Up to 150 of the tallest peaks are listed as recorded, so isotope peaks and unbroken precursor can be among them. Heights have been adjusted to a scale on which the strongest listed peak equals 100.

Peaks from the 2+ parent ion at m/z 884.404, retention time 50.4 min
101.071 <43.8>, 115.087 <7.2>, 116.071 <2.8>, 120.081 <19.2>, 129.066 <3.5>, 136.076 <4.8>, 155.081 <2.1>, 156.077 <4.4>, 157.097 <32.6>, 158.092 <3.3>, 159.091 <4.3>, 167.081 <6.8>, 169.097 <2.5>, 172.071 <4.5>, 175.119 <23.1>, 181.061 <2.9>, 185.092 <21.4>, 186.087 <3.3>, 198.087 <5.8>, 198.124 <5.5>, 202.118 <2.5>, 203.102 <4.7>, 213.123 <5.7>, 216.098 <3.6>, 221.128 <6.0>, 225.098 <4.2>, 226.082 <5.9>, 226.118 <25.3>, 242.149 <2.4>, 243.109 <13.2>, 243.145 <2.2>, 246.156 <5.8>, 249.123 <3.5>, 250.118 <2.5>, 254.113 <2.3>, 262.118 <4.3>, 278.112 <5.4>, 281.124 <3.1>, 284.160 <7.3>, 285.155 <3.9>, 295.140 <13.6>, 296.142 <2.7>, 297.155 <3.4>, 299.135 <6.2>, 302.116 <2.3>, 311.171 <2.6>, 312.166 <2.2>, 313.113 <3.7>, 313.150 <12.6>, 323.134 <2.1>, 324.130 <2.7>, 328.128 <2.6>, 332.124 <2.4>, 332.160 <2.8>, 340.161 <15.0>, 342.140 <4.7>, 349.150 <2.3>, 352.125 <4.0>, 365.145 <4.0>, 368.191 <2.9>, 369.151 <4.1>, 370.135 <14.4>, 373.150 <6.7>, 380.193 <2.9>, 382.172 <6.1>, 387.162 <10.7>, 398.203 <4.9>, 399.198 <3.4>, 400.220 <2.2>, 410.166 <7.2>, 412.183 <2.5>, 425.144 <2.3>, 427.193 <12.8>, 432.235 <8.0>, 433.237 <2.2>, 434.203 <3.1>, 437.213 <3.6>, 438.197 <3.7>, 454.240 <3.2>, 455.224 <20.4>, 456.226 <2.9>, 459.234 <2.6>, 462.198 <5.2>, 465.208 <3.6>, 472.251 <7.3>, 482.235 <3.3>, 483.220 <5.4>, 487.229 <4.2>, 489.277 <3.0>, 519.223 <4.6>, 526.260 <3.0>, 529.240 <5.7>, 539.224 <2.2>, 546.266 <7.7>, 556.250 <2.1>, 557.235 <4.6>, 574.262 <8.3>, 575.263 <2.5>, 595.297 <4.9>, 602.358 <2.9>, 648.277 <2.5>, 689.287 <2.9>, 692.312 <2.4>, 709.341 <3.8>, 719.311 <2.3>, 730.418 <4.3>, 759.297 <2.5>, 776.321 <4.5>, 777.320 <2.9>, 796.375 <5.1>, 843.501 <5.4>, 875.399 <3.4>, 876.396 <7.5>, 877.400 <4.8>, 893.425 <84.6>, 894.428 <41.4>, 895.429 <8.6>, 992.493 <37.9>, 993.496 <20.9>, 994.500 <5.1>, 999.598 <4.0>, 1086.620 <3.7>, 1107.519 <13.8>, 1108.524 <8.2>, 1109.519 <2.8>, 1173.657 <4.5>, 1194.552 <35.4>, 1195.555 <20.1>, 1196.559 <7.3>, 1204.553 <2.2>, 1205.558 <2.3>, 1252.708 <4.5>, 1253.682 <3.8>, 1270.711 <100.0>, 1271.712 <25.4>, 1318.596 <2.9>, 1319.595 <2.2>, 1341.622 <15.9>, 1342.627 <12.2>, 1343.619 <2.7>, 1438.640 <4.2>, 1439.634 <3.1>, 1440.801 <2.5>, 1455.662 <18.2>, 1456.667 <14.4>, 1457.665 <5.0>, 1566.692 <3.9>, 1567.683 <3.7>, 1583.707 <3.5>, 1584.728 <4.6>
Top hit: SPQNFSDVPSNYWAR
Estimated confidence: fairly confident
Molecular formula: C79H110N22O25
Calculated mass: 1766.8012 Da
Share of listed intensity explained: 65%
Cleavages seen: 13 of 14
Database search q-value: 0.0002
From protein: SLH domain-containing protein (sek0027, Q8GMR4)
Protein's organism: Synechococcus elongatus
Stretches of unproven order: S1-P2
Ion assignments: immonium Q = 101.071; immonium F = 120.081; immonium Y = 136.076; a2+ = 157.097; y1-NH3+ = 158.092; immonium W = 159.091; b2-H2O+ = 167.081; y1+ = 175.119; b2+ = 185.092; internal PQ-CO = 198.124; internal PQ = 226.118; internal QN = 243.109; y2+ = 246.156; internal NY-CO = 250.118; internal NF = 262.118; internal NY = 278.112; internal PSN-H2O = 281.124; internal VPS = 284.160; a3+ = 285.155; b3-H2O+ = 295.140; b3-H2O+ 13C = 296.142; internal PSN = 299.135; b3+ = 313.150; internal PQN = 340.161; internal NFS = 349.150; internal SNY = 365.145; internal VPSN = 398.203; a4+ = 399.198; b4-NH3+ = 410.166; b4+ = 427.193; y3+ = 432.235; y3+ 13C = 433.237; internal PSNY = 462.198; internal PQNF = 487.229; a5+ = 546.266; b5-H2O+ = 556.250; b5-NH3+ = 557.235; b5+ = 574.262; b5+ 13C = 575.263; y4+ = 595.297; internal PSNYW = 648.277; internal PQNFSD = 689.287; y5-NH3+ = 692.312; y5+ = 709.341; internal PSNYWA = 719.311; b7-NH3+ = 759.297; b7+ = 776.321; b7+ 13C = 777.320; y6+ = 796.375; y7-NH3+ = 876.396; y7-NH3+ 13C = 877.400; y7+ = 893.425; y7+ 13C = 894.428; y7+ 13C2 = 895.429; y8+ = 992.493; y8+ 13C = 993.496; y8+ 13C2 = 994.500; y9+ = 1107.519; y9+ 13C = 1108.524; y9+ 13C2 = 1109.519; y10+ = 1194.552; y10+ 13C = 1195.555; y10+ 13C2 = 1196.559; y11+ = 1341.622; y11+ 13C = 1342.627; y11+ 13C2 = 1343.619; y12-NH3+ = 1438.640; y12-NH3+ 13C = 1439.634; y12+ = 1455.662; y12+ 13C = 1456.667; y12+ 13C2 = 1457.665; y13-NH3+ = 1566.692; y13-NH3+ 13C = 1567.683; y13+ = 1583.707

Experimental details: The sample was obtained from Synechococcus elongatus PCC 7942 = FACHB-805. Sample details: strain: PCC 7942; material: isolated thylakoid membranes; genotype: wild type; medium: BG11; treatment: growth light (40 µmol photons m-2 s-1); time: 14 days. Cleaved with trypsin. The measurements were made on Q Exactive.